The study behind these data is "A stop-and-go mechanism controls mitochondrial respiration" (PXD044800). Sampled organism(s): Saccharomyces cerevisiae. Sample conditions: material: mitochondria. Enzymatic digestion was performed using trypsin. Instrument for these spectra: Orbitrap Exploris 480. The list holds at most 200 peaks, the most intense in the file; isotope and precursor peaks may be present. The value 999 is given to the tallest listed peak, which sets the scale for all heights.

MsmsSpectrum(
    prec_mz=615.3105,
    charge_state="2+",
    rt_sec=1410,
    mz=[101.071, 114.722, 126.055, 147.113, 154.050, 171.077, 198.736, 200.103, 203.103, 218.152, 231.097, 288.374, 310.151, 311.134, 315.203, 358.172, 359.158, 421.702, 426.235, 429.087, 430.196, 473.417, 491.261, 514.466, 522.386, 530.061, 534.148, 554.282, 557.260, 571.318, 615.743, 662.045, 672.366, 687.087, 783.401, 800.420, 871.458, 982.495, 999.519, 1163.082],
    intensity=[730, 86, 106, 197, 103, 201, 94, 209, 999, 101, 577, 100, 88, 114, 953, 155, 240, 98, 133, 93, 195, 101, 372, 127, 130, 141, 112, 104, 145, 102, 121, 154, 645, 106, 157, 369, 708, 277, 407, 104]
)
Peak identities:
m/z 101.07: Imm-Q
m/z 147.11: y1+
m/z 200.10: int QA
m/z 203.10: a2+
m/z 218.15: y2+
m/z 231.10: b2+
m/z 315.20: y3+
m/z 358.17: int QTQ
m/z 359.16: b3+
m/z 426.24: y4-NH3+
m/z 430.20: b4+
m/z 491.26: y9-H2O++
m/z 554.28: y5-NH3+
m/z 571.32: y5+
m/z 672.37: y6+
m/z 783.40: y7-NH3+
m/z 800.42: y7+
m/z 871.46: y8+
m/z 982.50: y9-NH3+
m/z 999.52: y9+
Shortlist: {"SE[+14.0157]QAQTQQPAK": "90%"}
Mods: methylation on E2
Elemental formula: C50H84N16O20
Calculated monoisotopic mass: 1228.6048 Da
Explained intensity: 77%
Backbone bonds with an ion: 8 of 10
Stretches of unproven order: S1-E2